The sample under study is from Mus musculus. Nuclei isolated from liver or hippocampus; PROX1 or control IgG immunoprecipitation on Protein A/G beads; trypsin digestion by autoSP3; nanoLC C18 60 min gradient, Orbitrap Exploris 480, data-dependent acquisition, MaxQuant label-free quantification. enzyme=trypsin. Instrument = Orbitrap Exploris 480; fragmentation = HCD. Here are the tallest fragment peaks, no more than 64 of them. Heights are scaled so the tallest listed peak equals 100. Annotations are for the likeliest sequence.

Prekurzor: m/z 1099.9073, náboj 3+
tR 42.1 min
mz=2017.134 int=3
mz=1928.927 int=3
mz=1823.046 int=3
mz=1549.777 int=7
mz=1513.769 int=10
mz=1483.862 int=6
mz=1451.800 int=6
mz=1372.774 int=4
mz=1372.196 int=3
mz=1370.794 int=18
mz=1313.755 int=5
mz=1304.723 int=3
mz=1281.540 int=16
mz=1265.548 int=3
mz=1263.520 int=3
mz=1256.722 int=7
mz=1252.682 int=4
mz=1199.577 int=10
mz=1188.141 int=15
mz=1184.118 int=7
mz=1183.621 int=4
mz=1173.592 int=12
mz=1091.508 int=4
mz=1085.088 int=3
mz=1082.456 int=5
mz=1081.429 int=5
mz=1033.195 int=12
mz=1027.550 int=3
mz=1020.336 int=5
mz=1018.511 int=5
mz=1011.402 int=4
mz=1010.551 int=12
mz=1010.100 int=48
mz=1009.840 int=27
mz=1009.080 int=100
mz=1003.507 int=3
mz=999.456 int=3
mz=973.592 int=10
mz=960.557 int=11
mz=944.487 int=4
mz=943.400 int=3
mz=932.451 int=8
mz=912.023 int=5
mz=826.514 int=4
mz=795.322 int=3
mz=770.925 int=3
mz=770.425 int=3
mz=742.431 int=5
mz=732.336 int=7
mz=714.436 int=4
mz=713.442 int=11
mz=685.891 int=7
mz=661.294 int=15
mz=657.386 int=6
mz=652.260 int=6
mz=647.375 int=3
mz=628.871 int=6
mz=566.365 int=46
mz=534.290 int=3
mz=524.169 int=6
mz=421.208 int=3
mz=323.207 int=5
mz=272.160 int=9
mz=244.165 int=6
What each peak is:
1009.080	y19^2
566.365	y5
1370.794	y13
1281.540	b12
661.294	internal-PSTC[Carbamidomethyl]SK
1033.195	y29^3
713.442	y6
960.557	y18^2
973.592	y8
1513.769	y28^2
272.160	b3
932.451	b9
1256.722	y11
685.891	y13^2
1184.118	y22^2 iso1
244.165	y2
1483.862	y14
628.871	y11^2
657.386	y12^2
912.023	y17^2
323.207	internal-PPK
742.431	y14^2
1313.755	y12
826.514	y7
1183.621	y22^2
1263.520	b12-H2O
647.375	internal-PPPELL
2017.134	y19
421.208	internal-PPPE
1823.046	y17
534.290	internal-PPPEL
Matches: {"TVAPSTC[Carbamidomethyl]SKPTC[Trioxidation]PPPELLGGPSVFIFPPKPK": "40%", "none of these": "60%"}
Neutral mass: 3296.700 Da